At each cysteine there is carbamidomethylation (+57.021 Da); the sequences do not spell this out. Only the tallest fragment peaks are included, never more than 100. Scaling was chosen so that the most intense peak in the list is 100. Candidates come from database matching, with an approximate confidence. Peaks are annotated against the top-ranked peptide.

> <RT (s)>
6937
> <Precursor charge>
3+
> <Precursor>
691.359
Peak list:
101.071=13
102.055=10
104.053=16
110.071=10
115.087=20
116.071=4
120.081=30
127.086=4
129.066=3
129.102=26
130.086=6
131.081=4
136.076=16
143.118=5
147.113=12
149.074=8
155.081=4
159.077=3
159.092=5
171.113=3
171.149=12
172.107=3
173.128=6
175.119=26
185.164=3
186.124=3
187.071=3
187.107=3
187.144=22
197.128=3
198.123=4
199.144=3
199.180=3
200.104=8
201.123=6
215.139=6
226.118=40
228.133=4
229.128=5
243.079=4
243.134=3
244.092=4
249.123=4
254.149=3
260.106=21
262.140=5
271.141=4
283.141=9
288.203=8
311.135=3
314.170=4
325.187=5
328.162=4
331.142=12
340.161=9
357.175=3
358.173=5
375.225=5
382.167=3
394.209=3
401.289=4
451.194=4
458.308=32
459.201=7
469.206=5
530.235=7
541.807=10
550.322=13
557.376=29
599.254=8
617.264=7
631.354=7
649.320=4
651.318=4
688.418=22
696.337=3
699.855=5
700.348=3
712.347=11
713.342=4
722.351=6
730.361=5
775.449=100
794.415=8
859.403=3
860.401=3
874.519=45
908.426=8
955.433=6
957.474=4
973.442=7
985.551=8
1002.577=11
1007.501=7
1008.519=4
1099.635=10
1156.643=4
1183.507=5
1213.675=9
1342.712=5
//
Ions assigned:
| m/z | ion |
|---|---|
| 775.449 | y7+ |
| 874.519 | y8+ |
| 226.118 | int. PQ |
| 458.308 | y4+ |
| 557.376 | y5+ |
| 175.119 | y1+ |
| 688.418 | y6+ |
| 260.106 | b2+ |
| 104.053 | M immonium |
| 101.071 | Q immonium |
| 550.322 | y10++ |
| 331.142 | b3+ |
| 1002.577 | y9+ |
| 712.347 | b7-H2O+ |
| 1099.635 | y10+ |
| 102.055 | E immonium |
| 541.807 | y10-NH3++ |
| 1213.675 | y12+ |
| 340.161 | int. GGPQ |
| 283.141 | int. GPQ |
| 985.551 | y9-NH3+ |
| 599.254 | b6-H2O+ |
| 288.203 | y2+ |
| 200.104 | int. QA |
| 530.235 | b5+ |
| 459.201 | b4+ |
| 973.442 | b10+ |
| 617.264 | b6+ |
| 201.123 | int. SI |
| 215.139 | int. IE-CO |
| 173.128 | int. SI-CO |
| 955.433 | b10-H2O+ |
| 1342.712 | y13+ |
| 358.173 | int. AQAS |
| 325.187 | int. PQV |
| 730.361 | b7+ |
| 143.118 | int. GL-CO |
| 401.289 | y3+ |
| 271.141 | int. AQA |
| 328.162 | int. QAQ |
| 155.081 | int. GP |
| 243.079 | b2-NH3+ |
| 244.092 | int. EGG |
| 228.133 | int. QV |
| 127.086 | int. GP-CO |
| 131.081 | int. AS-CO |
| 1156.643 | y11+ |
| 198.123 | int. PQ-CO |
| 172.107 | int. QA-CO |
| 243.134 | int. IE |
| 159.077 | int. AS |
| 171.113 | int. GL |
| 357.175 | int. IEGG |
| 187.107 | int. VS |
| 860.401 | b8+ isotope |
| 187.071 | int. EG |
| 859.403 | b8+ |
Best match: MQAQASIEGGPQVSMVGLLR [0.99]
Molecular formula: C87H150N26O28S2
Bond coverage: 18 of 19
From protein: Mitochondrial adenyl nucleotide antiporter SLC25A23 (Slc25a23, Q6GQS1)
Position in protein: 403-422
Precursor neutral mass: 2071.055 Da

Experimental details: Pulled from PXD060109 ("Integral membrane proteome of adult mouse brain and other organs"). Source organism: Mus musculus. Sample conditions: genotype: wild type; material: forebrain; extract: integral membrane fraction (carbonate-extracted); time: adult. Protease: trypsin.